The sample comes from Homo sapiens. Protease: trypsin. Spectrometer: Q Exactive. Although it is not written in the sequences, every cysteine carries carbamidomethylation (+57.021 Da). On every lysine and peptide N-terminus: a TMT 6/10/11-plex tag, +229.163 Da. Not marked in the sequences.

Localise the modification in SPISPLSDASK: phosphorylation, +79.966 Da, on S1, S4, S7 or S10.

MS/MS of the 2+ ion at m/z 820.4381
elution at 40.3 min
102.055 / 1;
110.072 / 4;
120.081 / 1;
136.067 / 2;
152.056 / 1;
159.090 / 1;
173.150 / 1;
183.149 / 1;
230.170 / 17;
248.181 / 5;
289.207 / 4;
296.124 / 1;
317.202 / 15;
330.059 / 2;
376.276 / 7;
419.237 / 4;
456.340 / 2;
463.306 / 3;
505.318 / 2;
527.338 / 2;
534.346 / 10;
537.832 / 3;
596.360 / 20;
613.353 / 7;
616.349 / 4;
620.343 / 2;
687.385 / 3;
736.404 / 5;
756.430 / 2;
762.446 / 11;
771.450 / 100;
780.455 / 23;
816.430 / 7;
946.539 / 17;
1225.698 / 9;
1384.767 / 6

Ion evidence (b1 at 317.202 and b3 at 527.338) fits S4, not S1. Putting the modification on S4 matches y5 at 736.404 and y7 at 946.539; putting it on S7 does not. Supporting ion data: y3 at 534.346, y5 at 736.404 and y7 at 946.539. Fit: S4, not S10. The site turns out to be S4: SPIS(ph)PLSDASK.

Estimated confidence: 0.99
Assigned peaks: 230.170 (cleaved tag); 289.207 (a1); 317.202 (b1); 376.276 (y1); 463.306 (y2); 527.338 (b3); 534.346 (y3); 596.360 (b4-H3PO4); 613.353 (y10-H3PO4++); 736.404 (y5); 771.450 (p-H3PO4++); 946.539 (y7); 1225.698 (y10-H3PO4)